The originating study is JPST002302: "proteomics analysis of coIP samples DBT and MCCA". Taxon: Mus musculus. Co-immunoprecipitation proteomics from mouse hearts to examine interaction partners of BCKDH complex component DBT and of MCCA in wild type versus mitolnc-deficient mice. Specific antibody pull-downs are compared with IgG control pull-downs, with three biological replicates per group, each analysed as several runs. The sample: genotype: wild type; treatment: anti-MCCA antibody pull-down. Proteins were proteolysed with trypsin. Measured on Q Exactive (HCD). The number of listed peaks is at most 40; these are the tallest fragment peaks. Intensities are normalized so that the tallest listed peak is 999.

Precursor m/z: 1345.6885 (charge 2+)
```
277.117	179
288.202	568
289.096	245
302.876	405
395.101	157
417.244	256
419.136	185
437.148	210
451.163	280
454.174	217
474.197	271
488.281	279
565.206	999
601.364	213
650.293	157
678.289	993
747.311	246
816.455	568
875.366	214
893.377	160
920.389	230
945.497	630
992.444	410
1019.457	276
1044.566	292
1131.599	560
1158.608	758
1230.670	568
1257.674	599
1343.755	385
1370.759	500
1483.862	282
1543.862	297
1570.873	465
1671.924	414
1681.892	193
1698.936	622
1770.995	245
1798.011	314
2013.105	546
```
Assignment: (+26.02)-YSC(+57.02)QLNQVQSLIVSVESQLAEIR 0.90
Theoretical neutral mass: 2689.3745 Da
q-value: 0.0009
Order taken from the database: Y1-S2, N6-Q7, S10-L11, S17-Q18, I22-R23
Fragment assignments: y2 = 288.20 | y3 = 417.24 | y4 = 488.28 | y5 = 601.36 | y7 = 816.46 | y8 = 945.50 | y9 = 1044.57 | y10 = 1131.60 | y11 = 1230.67 | y12 = 1343.76 | y14 = 1543.86 | y15 = 1671.92 | y16 = 1771.00 | y18 = 2013.11 | b2 = 277.12 | b3 = 437.15 | b4 = 565.21 | b5 = 678.29 | b7 = 920.39 | b8 = 1019.46 | b3-H2O = 419.14 | a5 = 650.29 | internal-C(+57.02)Q = 289.10